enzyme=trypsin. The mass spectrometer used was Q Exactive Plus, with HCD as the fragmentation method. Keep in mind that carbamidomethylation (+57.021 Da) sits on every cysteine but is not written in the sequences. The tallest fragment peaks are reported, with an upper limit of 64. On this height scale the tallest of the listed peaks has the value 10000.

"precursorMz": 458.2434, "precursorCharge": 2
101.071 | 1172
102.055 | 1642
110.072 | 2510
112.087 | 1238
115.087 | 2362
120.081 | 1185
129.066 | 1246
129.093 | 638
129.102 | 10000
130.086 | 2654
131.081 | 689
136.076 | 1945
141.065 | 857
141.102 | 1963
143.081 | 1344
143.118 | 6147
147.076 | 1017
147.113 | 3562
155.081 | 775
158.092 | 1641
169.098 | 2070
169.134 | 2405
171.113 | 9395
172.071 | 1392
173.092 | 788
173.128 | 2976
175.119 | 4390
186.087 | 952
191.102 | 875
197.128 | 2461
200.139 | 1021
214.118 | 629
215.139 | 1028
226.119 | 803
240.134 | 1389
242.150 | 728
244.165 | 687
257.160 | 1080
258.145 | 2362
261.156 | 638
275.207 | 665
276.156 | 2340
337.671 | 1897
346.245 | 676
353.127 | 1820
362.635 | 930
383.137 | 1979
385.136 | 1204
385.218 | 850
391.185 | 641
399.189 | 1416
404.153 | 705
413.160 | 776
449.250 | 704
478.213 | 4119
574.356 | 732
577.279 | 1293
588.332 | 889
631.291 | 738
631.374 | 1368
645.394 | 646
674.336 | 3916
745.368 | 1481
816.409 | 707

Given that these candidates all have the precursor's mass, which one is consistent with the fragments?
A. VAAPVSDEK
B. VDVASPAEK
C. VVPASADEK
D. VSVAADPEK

Choice A, VAAPVSDEK. Matched b and y ions by option: 11 for A, 3 for B, 4 for C and 3 for D.

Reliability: confident
Assignments:
* 102.055 = Imm-E
* 129.102 = y_1-H2O
* 130.086 = y_1-NH3
* 143.118 = a_2
* 147.113 = y_1
* 171.113 = b_2
* 240.134 = AAP internal
* 242.150 = b_3
* 258.145 = y_2-H2O
* 276.156 = y_2
* 337.671 = y_6++
* 391.185 = y_3
* 399.189 = PVSD internal
* 478.213 = y_4
* 577.279 = y_5
* 674.336 = y_6
* 745.368 = y_7
* 816.409 = y_8